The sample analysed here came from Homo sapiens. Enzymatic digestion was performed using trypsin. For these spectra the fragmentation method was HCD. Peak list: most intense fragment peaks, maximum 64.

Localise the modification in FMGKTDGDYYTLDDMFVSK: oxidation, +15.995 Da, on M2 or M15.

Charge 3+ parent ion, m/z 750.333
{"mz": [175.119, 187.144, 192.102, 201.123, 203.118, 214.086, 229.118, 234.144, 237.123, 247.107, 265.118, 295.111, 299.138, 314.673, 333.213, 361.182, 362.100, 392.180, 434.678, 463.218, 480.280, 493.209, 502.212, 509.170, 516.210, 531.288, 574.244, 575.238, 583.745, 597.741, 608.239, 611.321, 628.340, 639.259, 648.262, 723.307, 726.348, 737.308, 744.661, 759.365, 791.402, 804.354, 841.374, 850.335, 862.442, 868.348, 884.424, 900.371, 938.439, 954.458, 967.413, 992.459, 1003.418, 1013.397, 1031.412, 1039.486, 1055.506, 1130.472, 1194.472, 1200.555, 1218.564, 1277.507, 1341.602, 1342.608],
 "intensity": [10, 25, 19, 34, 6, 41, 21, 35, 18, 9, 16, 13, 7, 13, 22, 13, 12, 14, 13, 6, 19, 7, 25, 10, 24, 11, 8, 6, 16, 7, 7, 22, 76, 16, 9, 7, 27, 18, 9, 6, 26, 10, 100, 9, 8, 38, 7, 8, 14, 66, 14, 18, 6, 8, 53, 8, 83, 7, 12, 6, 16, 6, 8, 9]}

y7 at 841.374, y8 at 954.458 and y9 at 1055.506 will fit M2 but will not fit M15. FM(+15.99)GKTDGDYYTLDDMFVSK, modified at M2.

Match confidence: 99%
Fragment annotation: 201.12: int. LD-CO | 229.12: int. LD | 234.14: y2 | 237.12: int. YT-CO | 247.11: int. YT-H2O | 265.12: int. YT | 295.11: b2 | 333.21: y3 | 362.10: int. DDM | 434.68: b8²⁺ | 480.28: y4 | 493.21: int. DMFV | 509.17: int. DDMF | 516.21: b9²⁺ | 597.74: b10²⁺ | 611.32: y5 | 639.26: b11-H2O²⁺ | 648.26: b11²⁺ | 726.35: y6 | 744.66: precursor-NH3³⁺ | 804.35: b8-CH4SO | 841.37: y7 | 850.34: b8-H2O | 868.35: b8 | 954.46: y8 | 967.41: b9-CH4SO | 1003.42: a9 | 1013.40: b9-H2O | 1031.41: b9 | 1055.51: y9 | 1130.47: b10-CH4SO | 1194.47: b10 | 1200.56: y10-H2O | 1218.56: y10 | 1277.51: b11-H2O